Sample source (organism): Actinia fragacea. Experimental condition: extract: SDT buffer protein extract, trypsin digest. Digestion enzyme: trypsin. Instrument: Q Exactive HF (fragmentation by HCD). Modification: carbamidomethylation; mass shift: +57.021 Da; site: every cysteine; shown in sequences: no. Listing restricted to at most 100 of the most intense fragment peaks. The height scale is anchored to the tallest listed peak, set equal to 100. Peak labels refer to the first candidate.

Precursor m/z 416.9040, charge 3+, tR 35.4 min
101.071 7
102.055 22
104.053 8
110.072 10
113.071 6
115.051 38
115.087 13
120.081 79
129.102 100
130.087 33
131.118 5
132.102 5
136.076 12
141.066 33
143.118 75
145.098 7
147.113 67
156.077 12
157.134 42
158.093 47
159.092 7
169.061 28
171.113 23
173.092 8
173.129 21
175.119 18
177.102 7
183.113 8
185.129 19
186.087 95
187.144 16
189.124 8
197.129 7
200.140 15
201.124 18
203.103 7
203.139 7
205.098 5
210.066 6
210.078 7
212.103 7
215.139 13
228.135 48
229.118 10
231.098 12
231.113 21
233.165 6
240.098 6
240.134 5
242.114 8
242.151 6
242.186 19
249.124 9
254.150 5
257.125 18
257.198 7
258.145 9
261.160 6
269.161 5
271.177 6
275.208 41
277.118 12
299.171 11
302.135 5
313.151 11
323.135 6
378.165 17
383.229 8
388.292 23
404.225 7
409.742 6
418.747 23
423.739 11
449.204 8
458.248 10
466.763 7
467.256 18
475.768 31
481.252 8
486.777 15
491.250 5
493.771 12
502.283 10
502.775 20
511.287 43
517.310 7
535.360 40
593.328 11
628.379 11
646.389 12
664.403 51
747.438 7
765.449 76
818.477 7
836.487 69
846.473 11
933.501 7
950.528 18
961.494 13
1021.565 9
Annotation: 102.06 -> Imm-E | 115.05 -> b2 | 120.08 -> Imm-F | 129.10 -> y1-H2O | 130.09 -> y1-NH3 | 143.12 -> int. GL-CO | 145.10 -> int. AT-CO | 147.11 -> y1 | 157.13 -> int. LA-CO | 158.09 -> int. AN-CO | 171.11 -> int. GL | 173.09 -> int. AT | 185.13 -> int. LA | 186.09 -> int. AN | 200.14 -> a3 | 203.10 -> int. TE-CO | 228.14 -> b3 | 231.10 -> int. TE | 233.17 -> int. FL-CO | 242.15 -> int. GLA | 242.19 -> int. LK | 249.12 -> int. EF-CO | 257.13 -> int. ANA | 257.20 -> y2-H2O | 261.16 -> int. FL | 271.18 -> a4 | 275.21 -> y2 | 277.12 -> int. EF | 299.17 -> b4 | 302.14 -> int. ATE | 378.17 -> int. TEF | 383.23 -> y6++ | 388.29 -> y3 | 409.74 -> y7-H2O++ | 418.75 -> y7++ | 449.20 -> int. ATEF | 466.76 -> y8-H2O++ | 467.26 -> y8-NH3++ | 475.77 -> y8++ | 491.25 -> int. TEFL | 502.28 -> y9-H2O++ | 502.78 -> y9-NH3++ | 511.29 -> y9++ | 535.36 -> y4 | 646.39 -> y5-H2O | 664.40 -> y5 | 747.44 -> y6-H2O | 765.45 -> y6 | 818.48 -> y7-H2O | 836.49 -> y7 | 933.50 -> y8-NH3 | 950.53 -> y8 | 1021.57 -> y9
Hits:
1. GGLANATEFLKK | 99%
Modified residues: none; Formula: C56H93N15O17; Calculated monoisotopic mass: 1247.6874 Da; Precursor mass error: +2.2 ppm; Share of listed intensity explained: 74%; Cleavages seen: 10 of 11; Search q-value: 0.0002; Source protein: cystathionine gamma-lyase (LOC116290948, A0A6P8HG42); Location: 318-329; Neutral mass: 1247.690 Da; Order not fixed by the main ion series: none